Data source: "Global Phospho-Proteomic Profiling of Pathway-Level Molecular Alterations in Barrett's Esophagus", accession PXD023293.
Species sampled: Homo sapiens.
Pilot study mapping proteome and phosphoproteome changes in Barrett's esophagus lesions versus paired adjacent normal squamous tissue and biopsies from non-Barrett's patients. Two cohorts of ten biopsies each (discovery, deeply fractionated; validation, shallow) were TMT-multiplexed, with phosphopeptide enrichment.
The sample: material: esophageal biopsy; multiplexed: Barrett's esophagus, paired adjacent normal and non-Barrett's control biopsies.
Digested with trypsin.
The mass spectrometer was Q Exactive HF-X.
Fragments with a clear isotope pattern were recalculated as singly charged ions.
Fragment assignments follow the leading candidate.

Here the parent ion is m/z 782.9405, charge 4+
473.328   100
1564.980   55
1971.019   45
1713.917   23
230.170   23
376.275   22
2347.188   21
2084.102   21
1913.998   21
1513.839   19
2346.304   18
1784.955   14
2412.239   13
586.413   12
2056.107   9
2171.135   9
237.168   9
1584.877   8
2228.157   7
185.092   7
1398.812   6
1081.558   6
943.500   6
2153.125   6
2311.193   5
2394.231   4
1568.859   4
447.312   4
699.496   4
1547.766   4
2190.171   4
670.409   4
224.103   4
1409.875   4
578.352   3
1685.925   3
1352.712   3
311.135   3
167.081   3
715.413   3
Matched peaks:
b2-H2O: 167.08
b2: 185.09
intact tag: 230.17
y2²⁺: 237.17
y1: 376.28
y2: 473.33
y3: 586.41
b4: 670.41
y4: 699.50
b8: 1398.81
b9: 1513.84
b10: 1584.88
a11: 1685.93
b11: 1713.92
b12: 1784.96
b13: 1914.00
b14: 1971.02
a15: 2056.11
b15: 2084.10
b16-H2O: 2153.13
b16: 2171.14
b17: 2228.16
b18-H2O: 2311.19
b19-H2O: 2412.24
Sequence: (ac)-AAQK(tmt)DQQK(tmt)DAEAEGLSGTTLLPK(tmt)
Match probability: 99%
PTMs: acetylation on the N-terminus, a TMT 6/10/11-plex tag on K4, a TMT 6/10/11-plex tag on K8 and a TMT 6/10/11-plex tag on K23
Elemental formula: C127[13C]12H233N32[15N]3O45
Monoisotopic mass: 3127.7333 Da
Precursor error: -0.1 ppm
Intensity explained: 73%
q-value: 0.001
Species: Homo sapiens
Neutral mass: 3127.733 Da
Stretches of unproven order: A1-A2, Q3-K4, D5-K8